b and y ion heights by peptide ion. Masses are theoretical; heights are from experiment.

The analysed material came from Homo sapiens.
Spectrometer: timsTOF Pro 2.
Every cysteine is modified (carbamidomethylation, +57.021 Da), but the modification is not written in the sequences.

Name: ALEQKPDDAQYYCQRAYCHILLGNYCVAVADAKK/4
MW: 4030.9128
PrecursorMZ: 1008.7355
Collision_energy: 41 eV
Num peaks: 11
275.21 72 y2
570.32 78 b5
702.41 93 y7
782.40 77 b7
801.48 40 y8
897.43 71 b8
961.51 89 y9
969.44 25 b16++
1124.58 67 y10
1199.52 100 b19++
1295.64 43 y12

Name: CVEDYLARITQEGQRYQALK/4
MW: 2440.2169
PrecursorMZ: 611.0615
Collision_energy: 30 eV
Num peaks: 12
260.11 30 b2
389.15 60 b3
459.29 5 y4
504.18 32 b4
610.82 48 y10++
611.30 100 b10++
661.35 59 y11++
667.24 32 b5
831.46 63 y14++
963.54 76 y8
1027.04 74 y17++
1091.52 15 b18++

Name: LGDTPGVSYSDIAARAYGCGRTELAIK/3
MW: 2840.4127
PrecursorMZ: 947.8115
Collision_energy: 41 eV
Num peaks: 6
286.14 37 b3
387.19 45 b4
897.94 100 b18++
1101.55 33 y20++
1179.60 29 y22++
1228.12 42 y23++